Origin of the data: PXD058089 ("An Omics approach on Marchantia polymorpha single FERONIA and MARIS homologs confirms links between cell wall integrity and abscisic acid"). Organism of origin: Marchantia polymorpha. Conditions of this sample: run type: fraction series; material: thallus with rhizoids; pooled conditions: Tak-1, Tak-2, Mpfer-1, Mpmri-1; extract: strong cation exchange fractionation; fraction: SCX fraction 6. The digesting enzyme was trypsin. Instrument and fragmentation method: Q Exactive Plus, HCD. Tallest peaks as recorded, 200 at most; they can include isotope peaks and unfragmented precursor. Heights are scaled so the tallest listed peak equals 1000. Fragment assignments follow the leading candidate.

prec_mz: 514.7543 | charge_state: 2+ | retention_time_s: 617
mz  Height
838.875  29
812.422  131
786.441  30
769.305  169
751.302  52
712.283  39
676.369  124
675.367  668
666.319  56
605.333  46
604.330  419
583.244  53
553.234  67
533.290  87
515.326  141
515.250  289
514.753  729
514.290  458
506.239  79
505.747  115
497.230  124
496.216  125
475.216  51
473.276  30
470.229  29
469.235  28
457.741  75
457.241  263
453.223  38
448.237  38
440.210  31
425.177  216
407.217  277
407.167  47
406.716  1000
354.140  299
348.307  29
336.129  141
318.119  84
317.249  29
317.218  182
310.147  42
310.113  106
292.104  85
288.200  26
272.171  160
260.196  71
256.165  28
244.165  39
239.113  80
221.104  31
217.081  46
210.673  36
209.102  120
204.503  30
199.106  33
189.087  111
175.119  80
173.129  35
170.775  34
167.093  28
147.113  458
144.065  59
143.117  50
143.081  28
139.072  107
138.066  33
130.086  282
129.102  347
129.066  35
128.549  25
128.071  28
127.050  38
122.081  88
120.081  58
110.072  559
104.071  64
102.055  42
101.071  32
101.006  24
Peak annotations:
147.113 y1 +K
260.196 y2 +L
317.218 y3 +G
533.290 y5 +SE
604.330 y6 +A
675.367 y7 +A
812.422 y8 +H
406.716 y8 2+
457.241 y9 2+ +T
217.081 b2 +DT
354.140 b3 +H
425.177 b4 +A
496.216 b5 +A
583.244 b6 +S
712.283 b7 +E
769.305 b8 +G
129.102 y1-H2O
130.086 y1-NH3
448.237 y9-H2O 2+
336.129 b3-H2O
407.167 b4-H2O
751.302 b8-H2O
189.087 a2
505.747 parent-H2O 2+
506.239 parent-NH3 2+
514.753 parent 2+
143.081 int(AA)
209.102 int(HA)
221.104 int(TH-H2O)
239.113 int(TH)
102.055 immonium E
110.072 immonium H
407.217 y8 2+ isotope
457.741 y9 2+ isotope
515.250 parent 2+ isotope
605.333 y6 isotope
676.369 y7 isotope
Top candidate: DTHAASEGLK
Confidence in the match: 0.99
Modified residues: none
Elemental formula: C42H69N13O17
Theoretical neutral mass: 1027.4934 Da
Share of listed intensity explained: 75%
Backbone bonds with an ion: 9 of 9
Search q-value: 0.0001
From protein: DNA gyrase subunit A, chloroplastic/mitochondrial (AXG93_3218s1270, A0A176WHT3)
Residues the ladder does not order: none